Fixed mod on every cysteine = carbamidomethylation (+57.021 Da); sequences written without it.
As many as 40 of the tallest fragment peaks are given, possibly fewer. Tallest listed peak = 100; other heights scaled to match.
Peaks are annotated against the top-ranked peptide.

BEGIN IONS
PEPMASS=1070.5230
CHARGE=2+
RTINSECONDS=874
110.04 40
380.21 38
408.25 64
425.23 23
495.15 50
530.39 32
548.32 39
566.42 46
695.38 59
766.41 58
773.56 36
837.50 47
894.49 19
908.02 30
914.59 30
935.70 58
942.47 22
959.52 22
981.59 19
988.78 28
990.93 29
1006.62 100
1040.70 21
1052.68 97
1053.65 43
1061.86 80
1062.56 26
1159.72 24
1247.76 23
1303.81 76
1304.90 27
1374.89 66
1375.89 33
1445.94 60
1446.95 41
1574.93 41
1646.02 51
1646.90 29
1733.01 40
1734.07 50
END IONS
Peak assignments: 530.39 -> y5, 773.56 -> y7, 959.52 -> y9, 1159.72 -> y11, 1303.81 -> y13, 1374.89 -> y14, 1445.94 -> y15, 1574.93 -> y16, 1646.02 -> y17, 1733.01 -> y18, 935.70 -> y19++, 408.25 -> b4, 495.15 -> b5, 566.42 -> b6, 695.38 -> b7, 766.41 -> b8, 837.50 -> b9, 894.49 -> b10, 981.59 -> b11, 942.47 -> y9-NH3, 990.93 -> y20-H2O++, 548.32 -> b6-H2O, 988.78 -> b21-H2O++, 1040.70 -> a12, 1061.86 -> precursor-H2O++, 110.04 -> imm(H), 1304.90 -> y13 isotope, 1375.89 -> y14 isotope, 1446.95 -> y15 isotope, 1646.90 -> y17 isotope, 1734.07 -> y18 isotope
Interpretation: AAQHSAEAAGSSLGESRPATNK
Chance of being right: 0.99
Lower-ranked matches: none found
Protein: KH domain protein (TGME49_280370, S8GMW2); Protein positions: 374-395; Organism: Toxoplasma gondii; Observed mass: 2139.031 Da

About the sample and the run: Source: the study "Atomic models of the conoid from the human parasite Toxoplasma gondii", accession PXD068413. The sample derives from Toxoplasma gondii. Digested with trypsin. Spectrometer: Orbitrap Eclipse. Fragments were measured at unit resolution, so match them within 0.5 m/z.